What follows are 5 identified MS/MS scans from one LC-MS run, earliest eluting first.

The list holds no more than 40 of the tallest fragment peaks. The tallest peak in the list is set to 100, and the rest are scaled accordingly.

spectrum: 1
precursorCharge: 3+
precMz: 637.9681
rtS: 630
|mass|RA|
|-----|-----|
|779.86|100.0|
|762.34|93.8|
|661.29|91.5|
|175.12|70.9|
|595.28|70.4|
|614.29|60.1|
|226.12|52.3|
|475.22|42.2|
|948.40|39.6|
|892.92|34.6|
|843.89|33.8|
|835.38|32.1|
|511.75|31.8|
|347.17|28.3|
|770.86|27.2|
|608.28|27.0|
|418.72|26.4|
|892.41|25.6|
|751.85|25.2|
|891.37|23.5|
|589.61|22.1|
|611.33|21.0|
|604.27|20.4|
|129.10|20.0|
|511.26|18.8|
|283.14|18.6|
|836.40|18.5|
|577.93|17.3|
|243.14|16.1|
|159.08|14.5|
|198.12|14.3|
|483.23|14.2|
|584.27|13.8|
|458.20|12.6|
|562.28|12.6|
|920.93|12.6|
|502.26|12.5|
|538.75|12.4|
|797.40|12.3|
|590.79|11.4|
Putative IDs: {"AGPQGPRGDKGETGEQGDR": "firm, 99%"}
Molecular formula: C75H122N28O31 | Backbone bonds with an ion: 13 of 18 | Protein's organism: Homo sapiens
Annotated peaks:
y15++ 779.86
y7 762.34
y6 661.29
y1 175.12
y17+++ 595.28
y18+++ 614.29
b3 226.12
y4 475.22
y9 948.40
y17++ iso1 892.92
y16++ 843.89
y16-NH3++ 835.38
y3 347.17
y15-H2O++ 770.86
y17++ 892.41
y8 891.37
int(PRGDKG) 611.33
y5 604.27
b11++ 511.26
int(GPQ) 283.14
b9 836.40
int(TG) 159.08
a3 198.12
y4-NH3 458.20
y18++ 920.93
b11-H2O++ 502.26
y10++ 538.75

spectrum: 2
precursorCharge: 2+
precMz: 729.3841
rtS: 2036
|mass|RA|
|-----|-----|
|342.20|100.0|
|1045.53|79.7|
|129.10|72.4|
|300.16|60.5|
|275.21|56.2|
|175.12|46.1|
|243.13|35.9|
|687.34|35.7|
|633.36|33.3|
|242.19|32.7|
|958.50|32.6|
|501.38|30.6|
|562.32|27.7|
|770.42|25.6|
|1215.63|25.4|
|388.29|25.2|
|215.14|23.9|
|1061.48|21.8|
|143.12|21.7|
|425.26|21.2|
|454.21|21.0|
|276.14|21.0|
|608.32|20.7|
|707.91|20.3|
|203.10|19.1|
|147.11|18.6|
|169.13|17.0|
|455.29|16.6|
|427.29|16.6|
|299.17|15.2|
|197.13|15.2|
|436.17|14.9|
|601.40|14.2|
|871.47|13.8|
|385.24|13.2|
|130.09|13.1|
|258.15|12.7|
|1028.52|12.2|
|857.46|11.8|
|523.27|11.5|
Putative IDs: {"LEGISSTHAHHLR": "firm, 99%"}
Molecular formula: C62H100N22O19 | Backbone bonds with an ion: 10 of 12 | Protein's organism: Homo sapiens
Annotated peaks:
y9 1045.53
b3 300.16
y1 175.12
b2 243.13
y5 633.36
y8 958.50
y4 562.32
y6 770.42
y11 1215.63
a2 215.14
y3 425.26
y11++ 608.32
y7 871.47
int(GIS) 258.15
y9-NH3 1028.52
y9++ 523.27

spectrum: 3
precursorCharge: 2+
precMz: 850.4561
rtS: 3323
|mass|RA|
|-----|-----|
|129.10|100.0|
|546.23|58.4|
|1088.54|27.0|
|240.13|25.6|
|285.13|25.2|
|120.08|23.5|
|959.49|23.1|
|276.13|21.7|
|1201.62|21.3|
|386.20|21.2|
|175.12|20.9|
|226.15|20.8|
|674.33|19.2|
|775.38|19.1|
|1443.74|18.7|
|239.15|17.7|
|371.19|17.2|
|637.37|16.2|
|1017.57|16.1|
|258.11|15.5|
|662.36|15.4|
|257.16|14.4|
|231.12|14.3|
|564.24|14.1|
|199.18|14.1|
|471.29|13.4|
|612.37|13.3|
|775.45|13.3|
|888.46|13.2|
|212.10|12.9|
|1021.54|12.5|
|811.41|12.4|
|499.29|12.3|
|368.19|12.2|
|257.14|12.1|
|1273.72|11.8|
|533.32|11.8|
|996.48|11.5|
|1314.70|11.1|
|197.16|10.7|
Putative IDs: {"KQELLEALTKHFQD": "firm, 99%"}
Molecular formula: C76H122N20O24 | Backbone bonds with an ion: 9 of 13 | Protein's organism: Homo sapiens
Annotated peaks:
y4 546.23
y9 1088.54
b2-NH3 240.13
int(HF) 285.13
imm(F) 120.08
y8 959.49
int(FQ) 276.13
y10 1201.62
b3 386.20
y5 674.33
y6 775.38
y12 1443.74
b2-H2O 239.15
int(QEL) 371.19
b11-H2O++ 637.37
int(QE) 258.11
b2 257.16
a4 471.29
b5 612.37
y7 888.46
b4 499.29
b3-H2O 368.19
int(HF-CO) 257.14
b11-H2O 1273.72
y11 1314.70

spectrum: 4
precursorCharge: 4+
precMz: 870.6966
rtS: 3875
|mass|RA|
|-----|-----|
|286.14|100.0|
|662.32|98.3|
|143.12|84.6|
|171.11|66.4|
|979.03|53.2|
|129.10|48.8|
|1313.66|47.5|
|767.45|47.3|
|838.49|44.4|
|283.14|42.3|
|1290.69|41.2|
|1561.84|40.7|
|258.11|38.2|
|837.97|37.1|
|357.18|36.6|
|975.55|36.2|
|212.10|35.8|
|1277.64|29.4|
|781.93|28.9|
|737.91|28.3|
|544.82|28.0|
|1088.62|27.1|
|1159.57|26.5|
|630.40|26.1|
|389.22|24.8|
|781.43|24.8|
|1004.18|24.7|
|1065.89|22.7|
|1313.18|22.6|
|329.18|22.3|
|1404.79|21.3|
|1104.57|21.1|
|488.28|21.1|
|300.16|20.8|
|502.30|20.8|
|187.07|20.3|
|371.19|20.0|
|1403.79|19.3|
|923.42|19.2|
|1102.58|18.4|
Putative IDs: {"VADALTNAVAHVDDMPNALSALSDLHAHKLRVD": "firm, 99%"}
Molecular formula: C149H243N45O49S | Backbone bonds with an ion: 20 of 32 | Protein's organism: Homo sapiens
Annotated peaks:
b3 286.14
a2 143.12
b2 171.11
y18++ 979.03
y6 767.45
y7 838.49
int(PNA) 283.14
y11 1290.69
y14 1561.84
int(ADA) 258.11
y15++ 837.97
b4 357.18
y8 975.55
int(PN) 212.10
b13 1277.64
y14++ iso1 781.93
y13++ 737.91
y9++ 544.82
y9 1088.62
y21++ 1159.57
y5 630.40
y3 389.22
y14++ 781.43
y28+++ 1004.18
y24++ 1313.18
a4 329.18
y12 iso1 1404.79
y8++ 488.28
int(DAL) 300.16
y4 502.30
int(AD) 187.07
int(ADAL) 371.19
y12 1403.79

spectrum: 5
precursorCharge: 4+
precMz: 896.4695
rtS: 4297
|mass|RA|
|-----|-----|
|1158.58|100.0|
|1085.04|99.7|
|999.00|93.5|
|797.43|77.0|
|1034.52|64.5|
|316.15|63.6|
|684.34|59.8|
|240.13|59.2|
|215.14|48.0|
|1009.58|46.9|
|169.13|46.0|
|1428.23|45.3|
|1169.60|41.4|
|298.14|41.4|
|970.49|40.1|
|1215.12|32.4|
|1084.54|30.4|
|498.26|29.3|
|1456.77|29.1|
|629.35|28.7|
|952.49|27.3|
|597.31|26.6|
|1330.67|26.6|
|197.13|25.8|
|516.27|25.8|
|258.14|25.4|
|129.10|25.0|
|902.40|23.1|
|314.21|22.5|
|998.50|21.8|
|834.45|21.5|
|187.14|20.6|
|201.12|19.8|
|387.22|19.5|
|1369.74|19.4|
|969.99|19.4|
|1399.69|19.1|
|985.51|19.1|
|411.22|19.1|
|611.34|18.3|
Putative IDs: {"LSDVTLVPVSC(cam)SELEKAGAGLSSLC(cam)LVLSTRPHS": "good, 90%"}
Molecular formula: C153H260N42O52S2 | Backbone bonds with an ion: 12 of 33 | Protein's organism: Homo sapiens
Annotated peaks:
b20-NH3++ 999.00
y7 797.43
b3 316.15
y6 684.34
int(EK-H2O) 240.13
int(TL) 215.14
y9 1009.58
int(VP-CO) 169.13
y27++ 1428.23
y10 1169.60
b3-H2O 298.14
b19-NH3++ 970.49
b5-H2O 498.26
y13 1456.77
b6 629.35
y27+++ 952.49
y5 597.31
int(VP) 197.13
b5 516.27
int(EK) 258.14
int(VTL) 314.21
b20-H2O++ 998.50
int(TL-CO) 187.14
b2 201.12
y12 1369.74
b19-H2O++ 969.99
y28+++ 985.51
b6-H2O 611.34

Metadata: Derived from Homo sapiens. Recorded for this sample: clinical group: histologically normal; time: fetal; material: ovary; extract: basic reversed-phase peptide fractionation; method: basic reversed-phase fractionation, LTQ Orbitrap Elite; fraction: 02. Which fragmentation method? HCD.